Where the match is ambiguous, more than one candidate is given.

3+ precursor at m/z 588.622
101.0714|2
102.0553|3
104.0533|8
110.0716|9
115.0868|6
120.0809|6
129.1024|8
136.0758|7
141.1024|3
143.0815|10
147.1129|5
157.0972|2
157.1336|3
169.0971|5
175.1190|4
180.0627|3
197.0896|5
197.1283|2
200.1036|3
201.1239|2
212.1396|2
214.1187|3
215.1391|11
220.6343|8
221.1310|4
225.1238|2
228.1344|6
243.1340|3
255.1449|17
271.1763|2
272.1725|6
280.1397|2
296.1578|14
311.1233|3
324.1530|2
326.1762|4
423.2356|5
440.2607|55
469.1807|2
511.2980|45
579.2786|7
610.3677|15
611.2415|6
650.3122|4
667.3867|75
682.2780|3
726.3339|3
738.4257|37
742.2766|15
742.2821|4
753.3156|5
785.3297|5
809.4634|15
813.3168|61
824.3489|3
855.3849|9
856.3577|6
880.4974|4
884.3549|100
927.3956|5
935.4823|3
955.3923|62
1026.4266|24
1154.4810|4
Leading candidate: AAHDTDMAAAAAGVAPAPR, very high
Theoretical neutral mass: 1762.8421 Da
Intensity explained: 81%
Bond coverage: 14 of 18
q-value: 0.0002
Observed mass: 1762.844 Da
Order taken from the database: D4-D6, P16-A17
Fragment annotation:
- Imm-M, 104.0533
- Imm-H, 110.0716
- a2, 115.0868
- internal GV-CO, 129.1024
- internal AP-CO, 141.1024
- b2, 143.0815
- internal GV, 157.0972
- internal AP, 169.0971
- y1, 175.1190
- internal AAG, 200.1036
- internal AAA, 214.1187
- y4^2, 220.6343
- internal AGV, 228.1344
- y2-NH3, 255.1449
- y2, 272.1725
- b3, 280.1397
- y4-NH3, 423.2356
- y4, 440.2607
- y5, 511.2980
- y6, 610.3677
- b6, 611.2415
- y7, 667.3867
- y8, 738.4257
- b7, 742.2821
- y9, 809.4634
- b8, 813.3168
- a9, 856.3577
- y10, 880.4974
- b9, 884.3549
- a10, 927.3956
- b10, 955.3923
- b11, 1026.4266
- b13, 1154.4810

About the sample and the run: Species sampled: Danio rerio. Experimental condition: material: larval heads. Digested with trypsin. Which instrument? Q Exactive. Processing: isotope clusters collapsed and converted to charge 1; other peaks left as measured.